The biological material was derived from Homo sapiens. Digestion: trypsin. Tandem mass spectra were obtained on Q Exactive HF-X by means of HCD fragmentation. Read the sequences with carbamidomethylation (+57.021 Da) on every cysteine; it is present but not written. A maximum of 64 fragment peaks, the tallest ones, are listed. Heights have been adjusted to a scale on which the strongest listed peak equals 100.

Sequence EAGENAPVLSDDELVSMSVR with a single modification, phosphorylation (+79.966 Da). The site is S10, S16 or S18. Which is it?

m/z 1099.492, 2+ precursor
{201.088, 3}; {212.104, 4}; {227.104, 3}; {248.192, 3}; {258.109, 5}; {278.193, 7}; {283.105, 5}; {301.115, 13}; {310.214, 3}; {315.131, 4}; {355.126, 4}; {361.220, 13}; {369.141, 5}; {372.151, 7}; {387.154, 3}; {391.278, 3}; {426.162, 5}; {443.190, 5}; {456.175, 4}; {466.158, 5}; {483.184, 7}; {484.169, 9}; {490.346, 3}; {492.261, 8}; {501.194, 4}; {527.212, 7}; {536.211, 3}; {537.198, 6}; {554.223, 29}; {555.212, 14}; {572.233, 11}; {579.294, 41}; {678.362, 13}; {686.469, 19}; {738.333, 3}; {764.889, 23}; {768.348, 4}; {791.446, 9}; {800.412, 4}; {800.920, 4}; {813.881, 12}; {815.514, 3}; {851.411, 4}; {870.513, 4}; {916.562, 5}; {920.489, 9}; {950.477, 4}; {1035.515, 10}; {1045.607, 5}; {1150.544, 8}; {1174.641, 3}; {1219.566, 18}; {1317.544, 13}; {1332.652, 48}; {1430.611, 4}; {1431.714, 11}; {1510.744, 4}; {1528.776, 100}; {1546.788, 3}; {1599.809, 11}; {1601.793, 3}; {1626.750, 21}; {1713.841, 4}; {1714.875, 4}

Compatible with y5 at 579.294, y6 at 678.362 and y9 at 1035.515: S10. Not compatible: S16. On the basis of y3 at 361.220, y5 at 579.294 and y6 at 678.362, the site that fits is S10, not S18. The modification is assigned to S10: EAGENAPVLS[Phospho]DDELVSMSVR.

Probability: 99%
Labelled peaks:
b2	201.088
b3	258.109
int. GEN-H2O	283.105
int. GEN	301.115
int. PVL	310.214
int. ENA	315.131
y3	361.220
b4-H2O	369.141
int. AGEN	372.151
b4	387.154
b5-H2O	483.184
b5-NH3	484.169
y4	492.261
b5	501.194
b6-H2O	554.223
b6	572.233
y5	579.294
y6	678.362
y14-H3PO4^2	764.889
b8	768.348
y7	791.446
y15-H3PO4^2	800.412
y15-H3PO4^2 isotope	800.920
y14^2	813.881
y8	920.489
y9	1035.515
y10	1150.544
y11-H3PO4	1219.566
y11	1317.544
y12-H3PO4	1332.652
y13-H3PO4	1431.714
y14-H3PO4	1528.776
y15-H3PO4	1599.809
y14	1626.750
y16-H3PO4	1713.841